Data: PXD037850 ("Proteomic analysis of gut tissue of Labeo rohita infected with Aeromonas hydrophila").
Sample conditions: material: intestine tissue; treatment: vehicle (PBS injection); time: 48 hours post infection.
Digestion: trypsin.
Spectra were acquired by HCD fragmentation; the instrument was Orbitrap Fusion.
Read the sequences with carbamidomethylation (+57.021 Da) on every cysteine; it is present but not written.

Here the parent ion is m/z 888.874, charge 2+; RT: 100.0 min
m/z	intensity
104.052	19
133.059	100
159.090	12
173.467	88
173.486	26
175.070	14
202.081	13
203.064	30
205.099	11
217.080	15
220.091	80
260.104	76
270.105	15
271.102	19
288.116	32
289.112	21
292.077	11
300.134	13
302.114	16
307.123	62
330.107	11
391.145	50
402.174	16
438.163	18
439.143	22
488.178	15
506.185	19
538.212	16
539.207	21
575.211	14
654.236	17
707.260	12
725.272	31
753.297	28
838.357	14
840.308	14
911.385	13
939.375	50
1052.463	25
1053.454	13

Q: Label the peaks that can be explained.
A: [(104.052, "imm. M"), (133.059, "y1"), (159.090, "imm. W"), (175.070, "internal SS"), (202.081, "y2-H2O"), (203.064, "y2-NH3"), (217.080, "internal DT"), (220.091, "y2"), (260.104, "b2"), (270.105, "internal ADT-H2O"), (288.116, "internal ADT"), (289.112, "y3-H2O"), (292.077, "internal CM"), (307.123, "y3"), (391.145, "b3"), (402.174, "internal SQW"), (438.163, "y4"), (439.143, "internal CMF"), (538.212, "b4"), (539.207, "y5"), (654.236, "y6"), (707.260, "y7-H2O"), (725.272, "y7"), (753.297, "b6"), (838.357, "y8"), (911.385, "a7"), (939.375, "b7"), (1052.463, "b8")]

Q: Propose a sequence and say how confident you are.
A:
#1 VCMFSQWIADTMSSN, high

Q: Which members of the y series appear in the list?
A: y1, y2, y3, y4, y5, y6, y7 and y8.

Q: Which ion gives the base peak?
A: Ion: y1. m/z: 133.059. Corresponds to the last residue (N), charge 1+.